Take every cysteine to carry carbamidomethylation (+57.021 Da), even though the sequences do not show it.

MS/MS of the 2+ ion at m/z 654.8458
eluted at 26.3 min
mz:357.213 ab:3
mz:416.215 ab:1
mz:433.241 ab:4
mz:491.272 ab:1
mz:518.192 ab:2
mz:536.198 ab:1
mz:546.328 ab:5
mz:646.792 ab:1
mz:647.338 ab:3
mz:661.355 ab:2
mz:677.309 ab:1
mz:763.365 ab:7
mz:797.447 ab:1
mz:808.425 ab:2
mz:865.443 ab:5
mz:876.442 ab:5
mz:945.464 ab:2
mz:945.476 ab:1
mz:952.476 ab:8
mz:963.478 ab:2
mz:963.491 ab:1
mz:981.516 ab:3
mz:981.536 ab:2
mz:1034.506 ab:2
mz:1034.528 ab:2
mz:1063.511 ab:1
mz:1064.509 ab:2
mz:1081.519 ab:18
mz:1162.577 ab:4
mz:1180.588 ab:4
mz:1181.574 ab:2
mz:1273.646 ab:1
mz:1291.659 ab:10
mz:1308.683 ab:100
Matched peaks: {"433.24": "y4", "546.33": "y5", "661.36": "y6", "808.43": "y7", "865.44": "y8", "952.48": "y9", "1081.52": "y10", "1180.59": "y11", "357.21": "b3", "763.37": "b7", "876.44": "b8", "963.48": "b9", "1034.51": "b10", "1162.58": "b11", "416.22": "y4-NH3", "1063.51": "y10-H2O", "945.46": "b9-H2O", "1308.68": "precursor"}
First choice: KVESGFDISAQK
P(correct): 99%
Modified residues: none; Formula: C57H93N15O20; Theoretical neutral mass: 1307.6721 Da; Error: +3.8 ppm; Bonds covered: 11 of 11; From protein: Metal-dependent hydrolase (D1632_11690, A0A3M7L8F6); Protein positions: 30-41; Measured neutral mass: 1307.677 Da

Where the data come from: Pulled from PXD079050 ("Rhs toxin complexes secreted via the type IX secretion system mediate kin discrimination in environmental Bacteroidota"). Organism(s): Chryseobacterium nematophagum. Sample conditions: material: culture supernatant (secreted proteins); time: overnight culture; extract: TCA precipitation. Proteolysis was carried out with trypsin. Instrument: timsTOF HT.